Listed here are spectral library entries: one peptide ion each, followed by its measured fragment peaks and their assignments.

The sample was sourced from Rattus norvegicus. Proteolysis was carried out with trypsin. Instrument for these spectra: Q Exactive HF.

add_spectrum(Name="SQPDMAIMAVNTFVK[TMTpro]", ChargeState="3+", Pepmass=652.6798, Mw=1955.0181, ms2={110.07: 4, 120.08: (51, "immonium F"), 136.08: 2, 143.12: (3, "AV-CO internal"), 164.03: 6, 170.09: 2, 171.08: 4, 171.11: (2, "AV internal"), 175.09: (3, "MA-CO internal"), 181.06: 21, 185.09: (4, "PD-CO internal"), 188.10: (8, "a2"), 198.09: (11, "b2-H2O"), 199.07: (7, "b2-NH3"), 203.08: (6, "MA internal"), 213.09: (20, "PD internal"), 214.12: (4, "VN internal"), 216.10: (48, "b2"), 219.15: 4, 221.13: (7, "TF-CO internal"), 230.11: 3, 230.17: 8, 233.18: 2, 245.13: (3, "IM internal"), 249.12: (3, "TF internal"), 284.12: 2, 297.16: (3, "VNT-H2O internal"), 302.15: (2, "MAV internal"), 305.21: (7, "intact tag"), 315.17: (2, "VNT internal"), 316.17: (8, "MAI internal"), 317.16: 2, 318.11: (3, "DMA internal"), 318.14: 2, 344.13: (26, "PDM internal"), 345.16: 3, 361.15: 2, 387.17: 6, 387.21: (5, "AIMA internal"), 388.29: 3, 397.15: 2, 410.17: (2, "b4-H2O"), 415.16: (39, "PDMA internal"), 431.19: 3, 447.77: (2, "y5-H2O(2+)"), 450.32: 6, 451.32: (100, "y1"), 486.27: 2, 500.25: 12, 510.24: 4, 518.25: 2, 526.20: 2, 528.25: (22, "PDMAI internal"), 541.21: (3, "b5-H2O"), 546.21: 4, 549.39: 5, 550.39: (96, "y2"), 583.29: 7, 599.29: 5, 612.24: (7, "b6-H2O"), 617.24: 7, 630.26: (7, "b6"), 631.30: 3, 654.33: 2, 659.29: (15, "PDMAIM internal"), 696.45: 2, 697.46: (39, "y3"), 702.33: 6, 712.32: 2, 716.31: 2, 725.33: (5, "b7-H2O"), 730.33: 25, 743.34: (13, "b7"), 780.49: (4, "y4-H2O"), 798.50: (15, "y4"), 801.40: 2, 856.37: (3, "b8-H2O"), 874.38: (6, "b8"), 894.54: (9, "y5-H2O"), 895.52: (9, "y5-NH3"), 912.55: (17, "y5"), 927.41: (3, "b9-H2O"), 943.44: 3, 945.42: (7, "b9"), 993.61: (3, "y6-H2O"), 994.59: (4, "y6-NH3"), 1011.62: (6, "y6"), 1018.57: 2, 1026.47: (9, "b10-H2O"), 1044.49: (7, "b10"), 1064.64: (3, "y7-H2O"), 1065.63: (3, "y7-NH3"), 1082.65: (5, "y7"), 1147.62: 2, 1195.68: (3, "y8-H2O"), 1196.67: (3, "y8-NH3"), 1213.69: (4, "y8"), 1232.70: 3, 1260.69: 5, 1656.78: 8})
Reliability: 99%

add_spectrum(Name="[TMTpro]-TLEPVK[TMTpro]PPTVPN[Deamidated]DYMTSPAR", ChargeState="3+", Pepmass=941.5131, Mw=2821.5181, ms2={110.07: 2, 136.08: (1, "immonium Y"), 138.05: 1, 148.06: 1, 175.12: (3, "y1"), 204.09: 1, 230.17: 6, 232.18: 1, 233.18: 3, 241.08: 1, 259.09: 2, 305.21: (9, "intact tag"), 323.22: 2, 326.18: (3, "y3-NH3"), 343.21: (2, "y3"), 367.23: 1, 388.29: 7, 395.23: (2, "PPTV internal"), 406.26: (7, "b1"), 430.24: (2, "y4"), 451.32: 2, 461.30: 1, 501.34: (1, "b2-H2O"), 519.35: (6, "b2"), 531.29: (1, "y5"), 548.37: 2, 560.37: 3, 605.39: 4, 607.31: (1, "PPTVPN[Deamidated] internal"), 620.39: (3, "a3"), 629.43: (8, "PVK[TMTpro] internal"), 647.39: 2, 648.39: (30, "b3"), 662.33: (2, "y6"), 720.42: 1, 722.34: 2, 745.44: (4, "b4"), 758.47: (2, "EPVK[TMTpro] internal"), 816.52: (4, "a5"), 825.39: (25, "y7"), 827.02: (2, "b10-H2O(2+)"), 831.49: 1, 843.51: 1, 844.51: (11, "b5"), 861.54: 5, 871.56: 2, 972.61: 1, 1023.65: 1, 1044.64: 1, 1047.65: 2, 1055.45: (2, "y9"), 1088.68: 1, 1092.70: 2, 1115.68: 12, 1120.69: 20, 1152.50: (36, "y10"), 1248.82: (8, "a6"), 1251.57: (7, "y11"), 1276.81: (63, "b6"), 1301.69: 1, 1352.62: (6, "y12"), 1373.87: (3, "b7"), 1431.65: (1, "y13-H2O"), 1449.67: (17, "y13"), 1502.70: 3, 1513.91: 2, 1527.94: 2, 1528.71: (8, "y14-H2O"), 1543.97: (1, "a9"), 1546.72: (100, "y14"), 1553.96: (2, "b9-H2O"), 1571.97: (7, "b9"), 1643.04: (2, "a10"), 1671.03: (8, "b10"), 1823.90: 1, 1881.84: 4, 1979.02: (12, "y15"), 1997.14: 3, 2014.01: 2, 2019.03: 4, 2161.20: (1, "b14"), 2175.15: (18, "y17"), 2285.17: 1, 2303.18: 2, 2416.27: 2, 2517.32: 2, 2590.36: 2, 2592.36: 3, 2621.38: 2, 2643.38: 3, 2647.39: 5, 2661.39: 20, 2665.40: 40, 2777.49: 2, 2803.51: 4, 2821.52: 71})
Reliability: 95%

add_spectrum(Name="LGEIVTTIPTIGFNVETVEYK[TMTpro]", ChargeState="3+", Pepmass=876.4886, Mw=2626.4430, ms2={120.08: (17, "immonium F"), 136.08: (4, "immonium Y"), 171.11: (11, "b2"), 173.13: (9, "VT-CO internal"), 177.10: 4, 181.10: (7, "PT-H2O internal"), 185.16: (3, "IV-CO internal"), 186.12: (6, "NV-CO internal"), 187.07: (4, "GE internal"), 197.13: (3, "TI-H2O internal"), 199.11: (7, "PT internal"), 201.12: (9, "VT internal"), 213.09: 4, 213.16: (5, "IV internal"), 214.12: (4, "NV internal"), 215.14: (4, "TI internal"), 229.12: (5, "VE internal"), 230.17: 6, 243.13: (3, "EI internal"), 247.11: 4, 262.12: (4, "FN internal"), 266.15: 4, 272.16: (5, "a3"), 284.16: 4, 294.18: (7, "TIP-H2O internal"), 298.18: 5, 300.16: (44, "b3"), 305.21: (5, "intact tag"), 312.16: (5, "VET-H2O internal"), 312.19: (4, "TIP internal"), 319.14: (8, "GFN internal"), 330.17: (4, "VET internal"), 354.20: 4, 369.21: (6, "PTIG internal"), 371.23: 3, 383.19: 6, 385.25: (12, "a4"), 388.29: 4, 397.24: 6, 399.22: (14, "GEIV internal"), 413.24: (22, "b4"), 418.21: (6, "GFNV internal"), 451.32: (70, "y1"), 467.28: 5, 482.26: 4, 484.31: (8, "a5"), 488.29: 5, 496.28: 13, 498.27: 4, 500.27: 3, 510.33: 3, 512.31: (15, "b5"), 514.29: 5, 516.28: (6, "PTIGF internal"), 526.32: 3, 565.30: 4, 579.32: 6, 583.31: 5, 585.30: 4, 595.35: (6, "b6-H2O"), 597.33: 8, 601.32: 5, 609.36: 7, 613.30: 9, 614.38: (91, "y2"), 615.34: 4, 625.39: 4, 630.33: (20, "PTIGFN internal"), 678.38: 16, 692.40: 3, 696.39: (20, "b7-H2O"), 701.40: 4, 708.43: 5, 710.41: 5, 712.37: 3, 714.40: (9, "b7"), 725.42: (15, "y3-H2O"), 729.39: 19, 742.42: 3, 743.43: (100, "y3"), 791.47: 11, 809.48: (19, "b8-H2O"), 827.49: (10, "b8"), 842.49: (33, "y4"), 858.44: 9, 925.53: (4, "y5-H2O"), 941.47: 16, 943.54: (34, "y5"), 959.48: 5, 1007.58: (3, "b10-H2O"), 1040.54: 5, 1054.57: (11, "y6-H2O"), 1072.59: (34, "y6"), 1171.65: (8, "y7"), 1285.70: (6, "y8"), 1403.79: 3, 1489.79: (5, "y10"), 1782.95: (4, "y13-H2O"), 1800.97: (6, "y13"), 3346.72: 3})
Reliability: 99%